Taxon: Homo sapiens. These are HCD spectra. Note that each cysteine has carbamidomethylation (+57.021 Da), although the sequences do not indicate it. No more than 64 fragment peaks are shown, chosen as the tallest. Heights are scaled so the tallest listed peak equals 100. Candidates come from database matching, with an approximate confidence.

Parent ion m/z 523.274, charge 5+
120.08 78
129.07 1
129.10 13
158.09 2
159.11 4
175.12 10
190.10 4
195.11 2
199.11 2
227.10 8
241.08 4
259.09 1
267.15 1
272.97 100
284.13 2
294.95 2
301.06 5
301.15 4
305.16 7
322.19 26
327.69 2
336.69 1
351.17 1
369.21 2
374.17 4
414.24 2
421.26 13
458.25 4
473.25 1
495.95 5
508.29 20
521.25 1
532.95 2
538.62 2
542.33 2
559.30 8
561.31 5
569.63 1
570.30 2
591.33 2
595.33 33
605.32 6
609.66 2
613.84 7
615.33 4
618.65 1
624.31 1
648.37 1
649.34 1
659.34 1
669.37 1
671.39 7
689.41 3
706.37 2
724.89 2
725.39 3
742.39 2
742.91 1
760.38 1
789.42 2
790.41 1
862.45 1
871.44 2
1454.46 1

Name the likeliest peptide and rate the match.
KGDIKFPEFFKEEQFFSSVFR
Confidence: 99%
Also possible: nothing close

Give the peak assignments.
120.08 → F immonium
595.33 → y5
322.19 → y2
508.29 → y4
421.26 → y3
175.12 → y1
227.10 → internal PE
305.16 → y2-NH3
671.39 → b6-H2O
605.32 → b10 2+
241.08 → internal EE-H2O
374.17 → internal FPE
301.15 → b3
458.25 → b8 2+
725.39 → b12-H2O 2+ 13C
689.41 → b6
724.89 → b12-H2O 2+
789.42 → b13-H2O 2+
742.39 → y6
414.24 → b4
158.09 → y1-NH3
284.13 → b3-NH3
542.33 → b5
199.11 → b4-NH3 2+
862.45 → b14 2+
259.09 → internal EE
669.37 → b11 2+
521.25 → internal FPEF
336.69 → b6-NH3 2+
649.34 → internal PEFFK

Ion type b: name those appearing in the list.
b3, b4, b5, b6, b8, b10, b11 and b14.

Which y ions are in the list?
y1, y2, y3, y4, y5 and y6.